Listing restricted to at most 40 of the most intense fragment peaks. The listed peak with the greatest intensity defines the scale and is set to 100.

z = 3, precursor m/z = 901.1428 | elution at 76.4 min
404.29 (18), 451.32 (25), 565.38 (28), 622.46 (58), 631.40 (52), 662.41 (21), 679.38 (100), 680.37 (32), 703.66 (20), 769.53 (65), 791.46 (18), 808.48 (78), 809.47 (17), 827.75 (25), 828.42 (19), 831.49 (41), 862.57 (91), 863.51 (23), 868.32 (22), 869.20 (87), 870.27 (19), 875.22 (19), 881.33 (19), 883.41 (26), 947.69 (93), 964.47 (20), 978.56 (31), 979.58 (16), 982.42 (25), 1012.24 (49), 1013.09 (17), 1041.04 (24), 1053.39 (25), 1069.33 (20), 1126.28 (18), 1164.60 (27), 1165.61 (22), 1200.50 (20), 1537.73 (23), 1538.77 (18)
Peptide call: [TMTpro]-VGAVSLSC[Carbamidomethyl]SDSGLWAVEGGNK[TMTpro] - 99%
PTMs: a TMTpro tag on the N-terminus, carbamidomethylation on C8 and a TMTpro tag on K21 | Calculated mass: 2700.4038 Da | Precursor mass error: +1.0 ppm | Intensity explained: 70% | Source protein: Prenylcysteine oxidase 1 (PCYOX1, Q9UHG3) | Species: Homo sapiens | Precursor neutral mass: 2700.407 Da | Peptide ends: one end was not made by the enzyme
Explained peaks:
679.38 → y4
947.69 → b16(2+)
862.57 → b14(2+)
808.48 → y5
769.53 → b13(2+)
622.46 → y3
631.40 → b4
1012.24 → b17(2+)
831.49 → b6
680.37 → y4+i
978.56 → y7
565.38 → y2
1164.60 → y8
883.41 → y14-H2O(2+)
451.32 → y1
1537.73 → b13
662.41 → y4-NH3
1069.33 → b19(2+)
1126.28 → b20(2+)
1538.77 → b13+i
404.29 → b1
791.46 → y5-NH3
809.47 → y5+i
979.58 → y7+i

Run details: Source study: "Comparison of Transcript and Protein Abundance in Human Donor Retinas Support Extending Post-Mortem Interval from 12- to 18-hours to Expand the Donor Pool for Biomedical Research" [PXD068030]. Sample: Homo sapiens. Conditions of this sample: material: retina (macular punch inferior to fovea); mixed in multiplex: post-mortem interval 12 h and 18 h, 7 donors; fraction: high pH fraction 30% acetonitrile. Digestion of the proteins employed trypsin. Spectra were recorded on Orbitrap Eclipse using CID fragmentation. Fragments were measured at unit resolution, so match them within 0.5 m/z.